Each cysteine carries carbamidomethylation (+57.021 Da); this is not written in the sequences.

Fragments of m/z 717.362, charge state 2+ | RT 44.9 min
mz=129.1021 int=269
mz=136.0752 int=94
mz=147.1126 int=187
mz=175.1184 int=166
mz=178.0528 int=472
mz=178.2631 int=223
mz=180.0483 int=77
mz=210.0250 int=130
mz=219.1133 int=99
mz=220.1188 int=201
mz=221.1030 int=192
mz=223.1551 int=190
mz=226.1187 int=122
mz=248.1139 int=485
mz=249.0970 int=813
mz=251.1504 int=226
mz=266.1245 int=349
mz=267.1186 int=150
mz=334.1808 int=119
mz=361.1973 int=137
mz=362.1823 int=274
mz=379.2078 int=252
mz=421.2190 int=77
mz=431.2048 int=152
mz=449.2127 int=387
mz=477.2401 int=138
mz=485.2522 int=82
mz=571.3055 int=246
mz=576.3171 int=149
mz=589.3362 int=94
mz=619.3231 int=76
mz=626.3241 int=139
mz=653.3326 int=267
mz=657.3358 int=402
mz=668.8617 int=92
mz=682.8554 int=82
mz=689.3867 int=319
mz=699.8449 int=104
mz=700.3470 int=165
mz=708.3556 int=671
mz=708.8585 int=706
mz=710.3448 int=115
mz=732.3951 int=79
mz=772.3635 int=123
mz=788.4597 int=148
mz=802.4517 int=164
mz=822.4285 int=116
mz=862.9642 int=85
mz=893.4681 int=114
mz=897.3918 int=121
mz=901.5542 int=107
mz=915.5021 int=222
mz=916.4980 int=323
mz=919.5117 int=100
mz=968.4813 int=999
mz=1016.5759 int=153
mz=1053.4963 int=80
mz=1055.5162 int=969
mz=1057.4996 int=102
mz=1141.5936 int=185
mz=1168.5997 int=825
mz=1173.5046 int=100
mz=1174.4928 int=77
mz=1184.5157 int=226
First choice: QHLSPVDTAYFR - 0.99
PTMs: none
Formula: C65H96N18O19
Cleavages seen: 8 of 11
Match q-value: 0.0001
From protein: Alanine--glyoxylate aminotransferase 2, mitochondrial (Agxt2, Q3UEG6)
Species: Mus musculus
Measured neutral mass: 1432.709 Da
Fragment annotation:
136.0752: imm. Y
175.1184: y1+
223.1551: HL-CO internal
248.1139: b2-H2O+
249.0970: b2-NH3+
251.1504: HL internal
266.1245: b2+
361.1973: b3-H2O+
362.1823: b3-NH3+
379.2078: b3+
431.2048: b8-NH3++
449.2127: b4-NH3+
485.2522: y3+
653.3326: y11++
657.3358: y5+
708.3556: parent-H2O++
708.8585: parent-H2O++ isotope
772.3635: y6+
968.4813: y8+
1055.5162: y9+
1168.5997: y10+

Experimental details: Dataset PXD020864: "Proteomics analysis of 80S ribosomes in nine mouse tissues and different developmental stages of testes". The sample was prepared from Mus musculus. Sample details: material: kidney; time: adult; extract: 80S ribosome (monosome) proteins. Proteins were digested with trypsin. Fragmentation by HCD; spectra measured on Orbitrap Fusion Lumos.